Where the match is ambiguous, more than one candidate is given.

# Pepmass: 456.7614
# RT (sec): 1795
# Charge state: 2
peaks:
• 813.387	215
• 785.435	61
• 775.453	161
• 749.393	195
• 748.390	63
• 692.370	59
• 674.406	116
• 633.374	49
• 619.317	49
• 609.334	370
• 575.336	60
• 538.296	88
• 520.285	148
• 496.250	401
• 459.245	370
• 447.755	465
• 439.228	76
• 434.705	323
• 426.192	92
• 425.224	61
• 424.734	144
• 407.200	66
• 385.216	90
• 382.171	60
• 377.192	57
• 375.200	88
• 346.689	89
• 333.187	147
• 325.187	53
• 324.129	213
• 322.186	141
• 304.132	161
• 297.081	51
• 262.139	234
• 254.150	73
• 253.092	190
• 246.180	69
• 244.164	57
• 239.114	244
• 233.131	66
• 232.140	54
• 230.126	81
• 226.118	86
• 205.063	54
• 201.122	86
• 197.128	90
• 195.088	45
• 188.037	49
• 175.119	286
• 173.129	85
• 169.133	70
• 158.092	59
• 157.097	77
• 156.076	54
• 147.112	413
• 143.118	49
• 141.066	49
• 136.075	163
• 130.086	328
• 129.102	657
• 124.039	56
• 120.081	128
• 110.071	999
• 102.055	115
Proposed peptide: HTVSILDK - 0.99
Elemental formula: C40H69N11O13
Calculated mass: 911.5076 Da
Explained intensity: 42%
Bond coverage: 6 of 7
Precursor neutral mass: 911.508 Da
Residues whose order the peaks leave open: S4-I5
Ion assignments: 110.071 immonium H, 129.102 y(1)-H2O, 130.086 y(1)-NH3, 147.112 y(1), 239.114 b(2), 262.139 y(2), 407.200 b(4)-H2O, 447.755 precursor-H2O^2, 520.285 b(5)-H2O, 538.296 b(5), 575.336 y(5), 633.374 b(6)-H2O, 674.406 y(6), 748.390 b(7)-H2O, 775.453 y(7)

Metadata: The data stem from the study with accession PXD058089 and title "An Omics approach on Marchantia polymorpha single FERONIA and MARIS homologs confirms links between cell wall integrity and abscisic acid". Organism(s): Marchantia polymorpha. Experimental condition: run type: fraction series; material: thallus with rhizoids; pooled conditions: Tak-1, Tak-2, Mpfer-1, Mpmri-1; extract: strong cation exchange fractionation; fraction: SCX fraction 8. The sample was digested using trypsin. The mass spectrometer used was Q Exactive Plus, with HCD as the fragmentation method.